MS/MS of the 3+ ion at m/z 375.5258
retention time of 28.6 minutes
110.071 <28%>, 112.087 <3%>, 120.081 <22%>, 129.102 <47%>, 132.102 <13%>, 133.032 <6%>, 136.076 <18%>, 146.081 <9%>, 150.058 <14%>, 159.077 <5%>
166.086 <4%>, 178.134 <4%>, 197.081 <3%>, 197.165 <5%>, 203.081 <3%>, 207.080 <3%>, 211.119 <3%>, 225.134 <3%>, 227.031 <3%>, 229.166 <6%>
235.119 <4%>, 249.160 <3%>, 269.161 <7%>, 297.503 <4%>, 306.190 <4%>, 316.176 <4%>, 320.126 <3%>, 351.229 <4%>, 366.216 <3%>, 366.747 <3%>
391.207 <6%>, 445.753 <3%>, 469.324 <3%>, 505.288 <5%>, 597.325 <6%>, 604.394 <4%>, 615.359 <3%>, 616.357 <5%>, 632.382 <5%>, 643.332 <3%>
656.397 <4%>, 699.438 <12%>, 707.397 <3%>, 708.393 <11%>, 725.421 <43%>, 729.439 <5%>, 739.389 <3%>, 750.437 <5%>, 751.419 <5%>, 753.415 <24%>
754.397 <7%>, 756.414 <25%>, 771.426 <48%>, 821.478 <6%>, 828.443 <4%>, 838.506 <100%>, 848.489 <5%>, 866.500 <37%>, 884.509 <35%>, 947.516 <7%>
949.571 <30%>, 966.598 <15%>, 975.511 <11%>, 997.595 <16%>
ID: RRKTNDFGM
Confidence: 0.99
Elemental formula: C46H77N17O14S
Theoretical neutral mass: 1123.5557 Da
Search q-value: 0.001
Organism: Homo sapiens
Residues whose order the peaks leave open: R1-N5
Identified fragments:
110.071 <28%> (n/a), 112.087 <3%> (immonium R-NH3), 120.081 <22%> (immonium F), 129.102 <47%> (n/a), 132.102 <13%> (n/a), 133.032 <6%> (n/a), 136.076 <18%> (n/a), 146.081 <9%> (n/a), 150.058 <14%> (y1), 159.077 <5%> (n/a)
166.086 <4%> (n/a), 178.134 <4%> (n/a), 197.081 <3%> (n/a), 197.165 <5%> (n/a), 203.081 <3%> (n/a), 207.080 <3%> (y2), 211.119 <3%> (n/a), 225.134 <3%> (n/a), 227.031 <3%> (n/a), 229.166 <6%> (n/a)
235.119 <4%> (n/a), 249.160 <3%> (n/a), 269.161 <7%> (n/a), 297.503 <4%> (n/a), 306.190 <4%> (n/a), 316.176 <4%> (n/a), 320.126 <3%> (n/a), 351.229 <4%> (n/a), 366.216 <3%> (n/a), 366.747 <3%> (n/a)
391.207 <6%> (n/a), 445.753 <3%> (n/a), 469.324 <3%> (n/a), 505.288 <5%> (n/a), 597.325 <6%> (n/a), 604.394 <4%> (n/a), 615.359 <3%> (n/a), 616.357 <5%> (n/a), 632.382 <5%> (n/a), 643.332 <3%> (n/a)
656.397 <4%> (b5), 699.438 <12%> (n/a), 707.397 <3%> (n/a), 708.393 <11%> (n/a), 725.421 <43%> (n/a), 729.439 <5%> (n/a), 739.389 <3%> (n/a), 750.437 <5%> (n/a), 751.419 <5%> (n/a), 753.415 <24%> (b6-H2O)
754.397 <7%> (b6-NH3), 756.414 <25%> (n/a), 771.426 <48%> (b6), 821.478 <6%> (n/a), 828.443 <4%> (n/a), 838.506 <100%> (n/a), 848.489 <5%> (n/a), 866.500 <37%> (n/a), 884.509 <35%> (n/a), 947.516 <7%> (a8)
949.571 <30%> (n/a), 966.598 <15%> (n/a), 975.511 <11%> (b8), 997.595 <16%> (n/a)

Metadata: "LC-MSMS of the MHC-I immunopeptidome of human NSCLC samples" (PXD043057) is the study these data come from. The specimen is from Homo sapiens. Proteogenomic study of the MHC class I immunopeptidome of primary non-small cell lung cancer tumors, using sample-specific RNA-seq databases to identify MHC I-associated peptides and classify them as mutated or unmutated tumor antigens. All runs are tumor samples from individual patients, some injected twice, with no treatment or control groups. Conditions of this sample: material: lung tumor tissue; clinical group: non-small cell lung carcinoma; extract: MHC class I immunoprecipitation (W6/32), eluted peptides. Protease treatment was omitted before the peptides were measured. Mass spectrometer used: orbitrap.